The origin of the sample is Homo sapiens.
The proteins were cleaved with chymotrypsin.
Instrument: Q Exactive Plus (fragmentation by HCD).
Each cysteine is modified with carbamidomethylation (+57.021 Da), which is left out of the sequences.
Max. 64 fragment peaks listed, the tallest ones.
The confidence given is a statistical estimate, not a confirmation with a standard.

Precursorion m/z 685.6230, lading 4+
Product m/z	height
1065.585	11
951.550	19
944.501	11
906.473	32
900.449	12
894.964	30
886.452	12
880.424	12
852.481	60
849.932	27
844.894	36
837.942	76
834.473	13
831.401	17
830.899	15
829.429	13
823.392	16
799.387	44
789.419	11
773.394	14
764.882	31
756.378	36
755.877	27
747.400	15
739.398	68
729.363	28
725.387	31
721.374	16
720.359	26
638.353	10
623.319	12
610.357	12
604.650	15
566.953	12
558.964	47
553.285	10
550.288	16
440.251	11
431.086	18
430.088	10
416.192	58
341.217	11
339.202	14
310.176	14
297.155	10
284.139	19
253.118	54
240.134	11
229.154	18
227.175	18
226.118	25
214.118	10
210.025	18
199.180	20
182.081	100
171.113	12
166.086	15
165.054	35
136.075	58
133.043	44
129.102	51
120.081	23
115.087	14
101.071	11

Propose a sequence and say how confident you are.
TPLQGLEIVNPQAAEKKVAEANQKY
Chance of being right: 99%

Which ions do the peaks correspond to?
ion	m/z
y1	182.081
y2	310.176
y5	623.319
y7	823.392
y13++	725.387
y14++	789.419
y15++	837.942
y15+++	558.964
y16++	894.964
y17++	944.501
b4	440.251
b6	610.357
b7	739.398
b8	852.481
b9	951.550
b10	1065.585
y15-NH3++	829.429
y16-NH3++	886.452
b8-H2O	834.473
a2	171.113
internal VN	214.118
internal PQ	226.118
internal PQA	297.155
internal PLQ	339.202
internal PLQGLE	638.353
imm(Q)	101.071
imm(Y)	136.075

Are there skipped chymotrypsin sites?
It contains 2, located after L3 and L6.

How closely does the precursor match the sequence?
Taking 685.6223 as the calculated m/z, the error equals +0.9 ppm.

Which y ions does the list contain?
y1, y2, y5, y7, y13, y14, y15, y16 and y17.